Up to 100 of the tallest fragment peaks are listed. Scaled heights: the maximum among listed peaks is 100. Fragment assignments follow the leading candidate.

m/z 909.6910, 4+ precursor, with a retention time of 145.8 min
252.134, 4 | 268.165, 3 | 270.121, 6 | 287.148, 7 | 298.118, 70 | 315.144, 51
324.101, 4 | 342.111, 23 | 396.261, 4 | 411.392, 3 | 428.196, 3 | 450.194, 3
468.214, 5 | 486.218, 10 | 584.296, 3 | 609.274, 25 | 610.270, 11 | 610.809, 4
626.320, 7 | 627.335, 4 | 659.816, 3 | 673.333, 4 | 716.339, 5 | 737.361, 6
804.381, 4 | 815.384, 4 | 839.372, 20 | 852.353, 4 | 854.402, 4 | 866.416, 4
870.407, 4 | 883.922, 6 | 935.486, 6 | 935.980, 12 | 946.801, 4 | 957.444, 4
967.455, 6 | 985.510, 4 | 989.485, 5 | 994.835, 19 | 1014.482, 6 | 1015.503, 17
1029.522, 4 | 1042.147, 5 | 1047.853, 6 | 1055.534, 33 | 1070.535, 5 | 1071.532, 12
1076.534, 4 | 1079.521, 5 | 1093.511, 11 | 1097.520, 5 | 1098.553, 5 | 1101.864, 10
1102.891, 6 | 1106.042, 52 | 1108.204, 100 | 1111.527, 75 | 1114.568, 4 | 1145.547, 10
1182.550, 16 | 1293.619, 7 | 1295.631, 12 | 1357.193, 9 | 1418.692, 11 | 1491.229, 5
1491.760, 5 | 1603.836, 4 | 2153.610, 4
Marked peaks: y2 342.11, y5 609.27, y6 737.36, y7 866.42, y8 967.46, y10 1182.55, y11 1295.63, y18²⁺ 1106.04, y24²⁺ 1418.69, b2 315.14, y2-H2O 324.10, y18-NH3²⁺ 1097.52, b2-NH3 298.12, b12-NH3 1293.62, a2 287.15, int(PAV) 268.17, int(KPAV) 396.26, int(PAVC(+57.02)) 428.20, int(PTASE) 486.22
Candidates: {"WQPTASEPVKDADPHFHHFLLSQTEKPAVC(+57.02)Y": 0.90}
Modified residues: carbamidomethylation on C30
Molecular formula: C166H239N43O48S
Precursor error: +1.3 ppm
Share of listed intensity explained: 39%
Backbone bonds with an ion: 10 of 30
Source protein: Cytokine-like nuclear factor N-PAC (GLYR1, Q49A26)
Protein positions: 202-232
Neutral mass: 3634.735 Da
Order not shown by the fragments: W1-Q2, P3-E7, P8-D13, P14-L20, S22-Q23, P27-V29, C30-Y31

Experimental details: The biological source of the sample is Homo sapiens. Conditions of this sample: material: peripheral blood mononuclear cell nuclear extract; treatment: none (nuclear proteome); extract: nuclear extract, FASP digest; method: label-free, SAX fractionation; fraction: SAX pH 5. Peptides were fragmented with HCD.